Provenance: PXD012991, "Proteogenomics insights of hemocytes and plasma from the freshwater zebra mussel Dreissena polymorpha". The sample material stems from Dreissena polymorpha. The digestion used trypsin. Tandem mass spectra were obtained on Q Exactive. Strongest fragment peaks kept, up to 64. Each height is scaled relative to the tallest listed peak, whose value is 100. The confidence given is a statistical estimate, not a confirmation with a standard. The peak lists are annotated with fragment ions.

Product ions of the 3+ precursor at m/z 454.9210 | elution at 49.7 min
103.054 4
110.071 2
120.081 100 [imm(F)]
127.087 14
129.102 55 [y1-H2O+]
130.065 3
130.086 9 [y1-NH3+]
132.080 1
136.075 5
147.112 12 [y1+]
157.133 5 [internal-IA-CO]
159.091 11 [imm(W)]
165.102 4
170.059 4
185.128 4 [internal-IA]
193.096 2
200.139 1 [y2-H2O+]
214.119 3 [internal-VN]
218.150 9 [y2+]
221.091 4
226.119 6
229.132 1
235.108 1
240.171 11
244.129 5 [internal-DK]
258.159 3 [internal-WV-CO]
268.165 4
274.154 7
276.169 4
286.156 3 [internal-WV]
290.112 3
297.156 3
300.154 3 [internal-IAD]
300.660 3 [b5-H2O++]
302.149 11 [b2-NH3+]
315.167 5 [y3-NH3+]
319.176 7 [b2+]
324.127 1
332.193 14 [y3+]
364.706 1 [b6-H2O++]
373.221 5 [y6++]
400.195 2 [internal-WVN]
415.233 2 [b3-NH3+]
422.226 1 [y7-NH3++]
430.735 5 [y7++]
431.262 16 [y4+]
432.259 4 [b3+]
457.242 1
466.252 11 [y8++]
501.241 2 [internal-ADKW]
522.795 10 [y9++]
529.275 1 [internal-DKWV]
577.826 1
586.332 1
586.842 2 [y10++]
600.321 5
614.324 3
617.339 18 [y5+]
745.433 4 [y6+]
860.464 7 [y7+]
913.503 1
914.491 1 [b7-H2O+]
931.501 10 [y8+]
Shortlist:
- (+43.01)-FKIADKWVNAK [45%]
- FK(+43.01)IADKWVNAK [40%]
The doubt is over which residue is modified.
Protein's organism: Dreissena polymorpha; Precursor neutral mass: 1361.741 Da